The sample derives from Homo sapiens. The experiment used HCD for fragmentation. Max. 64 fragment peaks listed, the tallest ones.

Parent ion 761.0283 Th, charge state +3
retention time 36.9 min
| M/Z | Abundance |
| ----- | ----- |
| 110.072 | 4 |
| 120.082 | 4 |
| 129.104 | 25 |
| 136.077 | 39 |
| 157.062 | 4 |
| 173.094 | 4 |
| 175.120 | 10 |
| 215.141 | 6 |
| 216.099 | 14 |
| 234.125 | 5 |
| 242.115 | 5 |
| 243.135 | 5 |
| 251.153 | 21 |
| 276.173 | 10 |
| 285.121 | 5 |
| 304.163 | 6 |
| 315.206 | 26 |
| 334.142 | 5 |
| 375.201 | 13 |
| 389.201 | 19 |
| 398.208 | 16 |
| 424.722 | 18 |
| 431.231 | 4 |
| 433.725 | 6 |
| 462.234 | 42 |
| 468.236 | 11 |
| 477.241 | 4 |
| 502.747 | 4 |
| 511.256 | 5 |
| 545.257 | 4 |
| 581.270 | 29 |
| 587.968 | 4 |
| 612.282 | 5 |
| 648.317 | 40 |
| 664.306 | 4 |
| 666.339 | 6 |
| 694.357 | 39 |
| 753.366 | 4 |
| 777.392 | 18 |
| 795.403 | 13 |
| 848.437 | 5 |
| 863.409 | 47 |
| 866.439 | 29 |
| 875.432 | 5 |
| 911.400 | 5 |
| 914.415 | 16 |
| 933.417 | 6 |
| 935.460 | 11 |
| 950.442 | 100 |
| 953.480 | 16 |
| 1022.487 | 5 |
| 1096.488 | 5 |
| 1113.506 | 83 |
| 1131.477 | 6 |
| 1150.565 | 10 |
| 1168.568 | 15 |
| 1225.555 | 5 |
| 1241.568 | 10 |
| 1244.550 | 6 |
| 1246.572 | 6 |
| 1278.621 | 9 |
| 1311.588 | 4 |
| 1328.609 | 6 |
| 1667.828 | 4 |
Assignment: IHSDQITASSQYSTNWSAER, 99%
Molecular formula: C96H145N29O36 | Precursor mass error: +9.8 ppm | Matched intensity: 79% | Source protein: Neuropilin-1 (NRP1, O14786) | Protein positions: 286-305 | Organism: Homo sapiens | Residues whose order the peaks leave open: I1-H2, S3-Q5, T14-N15
Peak identities: 110.072 imm H, 136.077 imm Y, 173.094 internal-TA, 175.120 y1, 215.141 internal-IT, 216.099 internal-SQ, 251.153 b2, 304.163 y2, 375.201 y3, 389.201 b7-H2O^2+, 398.208 b7^2+, 424.722 b8-H2O^2+, 433.725 b8^2+, 462.234 y4, 468.236 b9-H2O^2+, 477.241 b9^2+, 581.270 b5, 612.282 y10-H2O^2+, 648.317 y5, 694.357 b6, 777.392 b7-H2O, 795.403 b7, 848.437 b8-H2O, 863.409 y7, 866.439 b8, 933.417 y8-NH3, 935.460 b9-H2O, 950.442 y8, 953.480 b9, 1022.487 b10-H2O, 1096.488 y9-NH3, 1113.506 y9, 1150.565 b11-H2O, 1168.568 b11, 1241.568 y10, 1311.588 y11-NH3, 1328.609 y11